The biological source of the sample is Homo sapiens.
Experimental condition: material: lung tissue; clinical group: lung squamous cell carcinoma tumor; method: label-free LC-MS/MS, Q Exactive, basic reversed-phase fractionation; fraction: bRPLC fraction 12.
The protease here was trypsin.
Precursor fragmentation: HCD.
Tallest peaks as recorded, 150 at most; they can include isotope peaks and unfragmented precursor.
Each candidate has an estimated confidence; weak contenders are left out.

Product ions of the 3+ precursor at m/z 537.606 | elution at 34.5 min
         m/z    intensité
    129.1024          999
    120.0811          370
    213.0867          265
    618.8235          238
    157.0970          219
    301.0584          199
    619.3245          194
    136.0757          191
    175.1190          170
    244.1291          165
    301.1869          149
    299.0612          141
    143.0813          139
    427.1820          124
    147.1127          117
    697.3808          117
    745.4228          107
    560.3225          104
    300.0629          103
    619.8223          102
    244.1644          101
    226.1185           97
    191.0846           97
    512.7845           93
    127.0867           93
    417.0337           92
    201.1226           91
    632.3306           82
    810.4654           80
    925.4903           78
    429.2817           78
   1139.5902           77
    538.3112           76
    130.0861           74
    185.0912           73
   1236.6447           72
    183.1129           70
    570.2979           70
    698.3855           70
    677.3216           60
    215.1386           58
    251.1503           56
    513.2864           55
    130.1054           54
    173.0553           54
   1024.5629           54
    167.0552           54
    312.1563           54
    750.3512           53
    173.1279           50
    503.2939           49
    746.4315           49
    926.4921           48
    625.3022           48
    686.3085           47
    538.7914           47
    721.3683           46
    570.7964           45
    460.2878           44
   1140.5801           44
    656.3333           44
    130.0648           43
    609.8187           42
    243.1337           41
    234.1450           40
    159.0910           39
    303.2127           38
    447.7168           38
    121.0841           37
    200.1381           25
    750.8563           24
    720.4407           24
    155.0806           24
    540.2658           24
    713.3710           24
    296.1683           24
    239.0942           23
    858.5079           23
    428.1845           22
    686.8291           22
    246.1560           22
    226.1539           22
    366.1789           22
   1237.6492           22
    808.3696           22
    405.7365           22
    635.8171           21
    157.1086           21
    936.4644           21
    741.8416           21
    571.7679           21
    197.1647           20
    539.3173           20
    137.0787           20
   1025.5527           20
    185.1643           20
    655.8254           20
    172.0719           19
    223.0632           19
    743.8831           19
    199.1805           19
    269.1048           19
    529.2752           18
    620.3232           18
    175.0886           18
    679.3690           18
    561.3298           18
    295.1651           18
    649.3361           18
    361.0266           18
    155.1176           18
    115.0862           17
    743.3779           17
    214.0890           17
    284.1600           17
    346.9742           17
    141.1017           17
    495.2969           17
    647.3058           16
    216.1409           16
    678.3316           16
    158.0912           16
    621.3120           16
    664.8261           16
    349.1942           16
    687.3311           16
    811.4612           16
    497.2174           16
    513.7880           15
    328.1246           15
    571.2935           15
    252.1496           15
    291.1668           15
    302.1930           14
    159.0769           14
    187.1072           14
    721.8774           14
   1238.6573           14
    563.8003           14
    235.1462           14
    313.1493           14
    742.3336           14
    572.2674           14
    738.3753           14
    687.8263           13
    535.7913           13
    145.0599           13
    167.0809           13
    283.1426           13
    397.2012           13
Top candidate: [Carbamyl]-ISMPDVDLHMKGPK (99%)
Calculated monoisotopic mass: 1609.7956 Da | Explained intensity: 54% | Protein: Neuroblast differentiation-associated protein AHNAK (AHNAK, Q09666) | Location: 946-959 | Observed mass: 1609.796 Da | Order not fixed by the main ion series: none
Peak labels:
127.09,internal-GP-CO
129.10,a1
130.09,y1-NH3
130.11,a1+i
147.11,y1
155.08,internal-GP
157.10,b1
185.09,internal-PD-CO
213.09,internal-PD
214.09,internal-PD+i
226.12,b2-H2O
226.15,y2-H2O
244.13,b2
244.16,y2
251.15,internal-LH
269.10,internal-HM
284.16,y3-NH3
301.19,y3
302.19,y3+i
312.16,internal-PDV
349.19,y6²⁺
366.18,internal-DLH
397.20,internal-HMK
405.74,y7²⁺
427.18,internal-PDVD
428.18,internal-PDVD+i
429.28,y4
497.22,internal-DLHM
512.78,y9²⁺
513.29,y9²⁺+i
513.79,y9²⁺+2i
540.27,internal-PDVDL
560.32,y5
561.33,y5+i
570.30,y10²⁺
570.80,y10²⁺+i
571.29,y10²⁺+2i
609.82,y11-H2O²⁺
618.82,y11²⁺
619.32,y11²⁺+i
619.82,y11²⁺+2i
620.32,y11²⁺+3i
647.31,b11-NH3²⁺
677.32,internal-PDVDLH
697.38,y6
698.39,y6+i
810.47,y7
925.49,y8
926.49,y8+i
1024.56,y9
1139.59,y10
1236.64,y11
1237.65,y11+i
1238.66,y11+2i